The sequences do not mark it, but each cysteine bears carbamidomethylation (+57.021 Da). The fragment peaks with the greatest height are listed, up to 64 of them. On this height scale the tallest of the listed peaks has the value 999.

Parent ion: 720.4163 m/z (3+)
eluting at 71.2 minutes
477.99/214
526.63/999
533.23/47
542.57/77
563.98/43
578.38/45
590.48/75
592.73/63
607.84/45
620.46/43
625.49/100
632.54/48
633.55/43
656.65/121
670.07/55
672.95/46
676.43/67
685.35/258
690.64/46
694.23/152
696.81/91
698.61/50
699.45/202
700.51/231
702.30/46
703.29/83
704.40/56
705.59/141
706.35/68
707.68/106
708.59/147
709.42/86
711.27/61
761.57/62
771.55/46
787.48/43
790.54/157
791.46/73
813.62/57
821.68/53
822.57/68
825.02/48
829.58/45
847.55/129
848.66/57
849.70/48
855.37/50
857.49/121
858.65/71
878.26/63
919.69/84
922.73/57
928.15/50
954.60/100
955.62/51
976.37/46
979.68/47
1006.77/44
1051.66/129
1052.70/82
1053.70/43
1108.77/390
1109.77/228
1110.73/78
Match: LRLEIPVTGEPPPKAIWSR (99%)
Modifications: none
Monoisotopic mass: 2158.2263 Da
Bond coverage: 9 of 18
Protein: Myosin-binding protein C, slow-type (Mybpc1, A0A571BEN1)
Protein positions: 530-548
Protein's organism: Mus musculus
Precursor neutral mass: 2158.227 Da
Peak identities: 477.99 = y8(2+), 526.63 = y9(2+), 625.49 = b5, 632.54 = y5, 670.07 = y12(2+), 700.51 = b13(2+), 821.68 = b7, 847.55 = b16-H2O(2+), 857.49 = y7, 858.65 = y7 M+1, 922.73 = b8, 954.60 = y8, 955.62 = y8 M+1, 979.68 = b9, 1051.66 = y9, 1052.70 = y9 M+1, 1108.77 = b10, 1109.77 = b10 M+1

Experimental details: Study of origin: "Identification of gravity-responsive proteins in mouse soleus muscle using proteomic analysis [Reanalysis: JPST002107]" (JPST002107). The sample material stems from Mus musculus. The protein sample was treated with trypsin for digestion. Acquisition instrument: LTQ Orbitrap Elite. MS2 resolution: low (0.5 m/z tolerance).